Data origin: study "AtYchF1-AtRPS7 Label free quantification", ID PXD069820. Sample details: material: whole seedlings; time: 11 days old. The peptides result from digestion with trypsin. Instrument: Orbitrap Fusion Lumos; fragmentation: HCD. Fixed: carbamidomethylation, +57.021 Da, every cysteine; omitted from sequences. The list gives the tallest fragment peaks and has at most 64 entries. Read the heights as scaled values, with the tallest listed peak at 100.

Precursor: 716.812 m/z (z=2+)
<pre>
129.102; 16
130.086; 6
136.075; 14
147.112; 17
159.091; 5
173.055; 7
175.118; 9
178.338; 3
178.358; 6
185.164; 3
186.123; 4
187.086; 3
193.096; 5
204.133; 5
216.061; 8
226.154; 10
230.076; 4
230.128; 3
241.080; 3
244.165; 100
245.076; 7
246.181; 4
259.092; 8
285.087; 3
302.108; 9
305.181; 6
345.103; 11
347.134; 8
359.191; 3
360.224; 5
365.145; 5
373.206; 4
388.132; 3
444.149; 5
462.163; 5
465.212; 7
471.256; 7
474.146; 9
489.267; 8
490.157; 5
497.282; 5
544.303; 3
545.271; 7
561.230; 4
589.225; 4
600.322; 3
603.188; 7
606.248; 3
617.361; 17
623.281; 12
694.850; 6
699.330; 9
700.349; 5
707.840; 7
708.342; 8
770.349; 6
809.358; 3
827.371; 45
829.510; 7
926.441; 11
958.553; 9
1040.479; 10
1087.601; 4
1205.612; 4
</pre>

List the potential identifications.
GDGYNVGFGTCTGK (confidence 0.99)

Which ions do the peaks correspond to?
y1+ (147.112), y2+ (204.133), y3+ (305.181), y4+ (465.212), y6+ (623.281), y7+ (770.349), y8+ (827.371), y9+ (926.441), y10+ (1040.479), b2+ (173.055), b3+ (230.076), b6+ (606.248), y1-H2O+ (129.102), y1-NH3+ (130.086), y2-H2O+ (186.123), y8-H2O+ (809.358), b5-NH3+ (490.157), b6-NH3+ (589.225), imm. Y (136.075)

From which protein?
Fumarylacetoacetase (FAH, Q8RW90), residues 402 to 415; number of other genes with the same peptide: 4.

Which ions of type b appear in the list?
b2, b3 and b6.

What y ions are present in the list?
y1, y2, y3, y4, y6, y7, y8, y9 and y10.